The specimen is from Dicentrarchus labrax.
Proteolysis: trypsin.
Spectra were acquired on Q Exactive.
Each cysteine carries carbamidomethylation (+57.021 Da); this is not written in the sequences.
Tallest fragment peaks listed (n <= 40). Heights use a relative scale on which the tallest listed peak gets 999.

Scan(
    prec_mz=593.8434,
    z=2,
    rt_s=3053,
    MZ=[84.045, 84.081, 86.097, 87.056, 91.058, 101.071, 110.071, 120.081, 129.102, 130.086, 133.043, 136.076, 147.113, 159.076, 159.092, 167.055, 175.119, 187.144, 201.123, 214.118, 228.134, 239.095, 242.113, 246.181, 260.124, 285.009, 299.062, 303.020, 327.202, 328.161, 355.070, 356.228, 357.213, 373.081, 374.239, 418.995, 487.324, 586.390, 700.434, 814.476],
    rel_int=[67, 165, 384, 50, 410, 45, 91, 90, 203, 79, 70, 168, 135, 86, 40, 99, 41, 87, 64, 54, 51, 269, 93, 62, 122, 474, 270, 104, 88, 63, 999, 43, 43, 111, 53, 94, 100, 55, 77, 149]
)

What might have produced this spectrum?
TGTINNVIQVK, probability 0.99

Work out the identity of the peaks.
y1 +K = 147.113, y2 +V = 246.181, y3 +Q = 374.239, y4 +I = 487.324, y5 +V = 586.390, y6 +N = 700.434, y7 +N = 814.476, b2 +TG = 159.076, b3 +T = 260.124, y1-H2O = 129.102, y1-NH3 = 130.086, y3-H2O = 356.228, y3-NH3 = 357.213, b3-H2O = 242.113, int. NVI = 327.202, int. NNV = 328.161, Q-NH3 immonium = 84.045, K-NH3 immonium = 84.081, L/I immonium = 86.097, N immonium = 87.056, Q immonium = 101.071

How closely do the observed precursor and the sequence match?
Calculated m/z: 593.8431; error: +0.4 ppm.

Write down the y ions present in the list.
y1, y2, y3, y4, y5, y6 and y7.

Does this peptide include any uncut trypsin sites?
No site was missed.

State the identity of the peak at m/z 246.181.
The annotation at m/z 246.181 is y2, which stands for the last 2 residues (VK), charge 1+.